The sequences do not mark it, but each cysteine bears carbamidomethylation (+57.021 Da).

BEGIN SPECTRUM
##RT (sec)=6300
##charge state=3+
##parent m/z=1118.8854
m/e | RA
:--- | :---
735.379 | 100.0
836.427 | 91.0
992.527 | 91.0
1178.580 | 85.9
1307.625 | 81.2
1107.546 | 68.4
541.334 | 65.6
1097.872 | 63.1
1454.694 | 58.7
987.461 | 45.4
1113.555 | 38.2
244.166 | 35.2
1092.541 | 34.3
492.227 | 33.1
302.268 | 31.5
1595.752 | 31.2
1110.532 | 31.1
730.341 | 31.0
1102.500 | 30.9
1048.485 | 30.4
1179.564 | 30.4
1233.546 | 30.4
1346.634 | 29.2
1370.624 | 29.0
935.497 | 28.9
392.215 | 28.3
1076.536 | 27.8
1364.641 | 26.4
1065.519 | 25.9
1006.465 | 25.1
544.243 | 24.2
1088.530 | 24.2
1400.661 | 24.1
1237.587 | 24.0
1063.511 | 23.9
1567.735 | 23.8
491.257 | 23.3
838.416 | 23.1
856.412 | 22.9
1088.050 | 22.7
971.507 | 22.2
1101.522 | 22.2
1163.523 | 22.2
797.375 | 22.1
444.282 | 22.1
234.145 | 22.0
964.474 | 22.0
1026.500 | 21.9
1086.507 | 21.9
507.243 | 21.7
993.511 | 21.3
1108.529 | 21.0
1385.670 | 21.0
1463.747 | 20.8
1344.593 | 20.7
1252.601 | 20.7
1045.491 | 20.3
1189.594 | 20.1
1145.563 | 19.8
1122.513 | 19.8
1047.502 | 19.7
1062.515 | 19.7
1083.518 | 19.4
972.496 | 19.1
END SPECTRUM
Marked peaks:
- y2, 234.145
- y4, 392.215
- y5, 507.243
- y8, 836.427
- y9, 964.474
- y10, 1065.519
- y12, 1237.587
- b21++, 1145.563
- y10-H2O, 1047.502
- y10-NH3, 1048.485
- b8-NH3, 856.412
- b10-NH3, 1113.555
- b20-NH3++, 1101.522
- b30-H2O++, 1595.752
Peptide: VINDNFGIKEALM(ox)TTVHAM(ox)TATQMVVDGTSK, 60%

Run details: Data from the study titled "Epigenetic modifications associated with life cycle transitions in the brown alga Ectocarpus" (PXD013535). The sample was obtained from Ectocarpus siliculosus. Sample details: strain: Ec32; material: histones from isolated nuclei; extract: acid-extracted histones, SDS-PAGE gel band, protease digest. Enzymatic digestion was performed using trypsin. The instrument in this experiment was Q Exactive HF-X; ions were fragmented by HCD.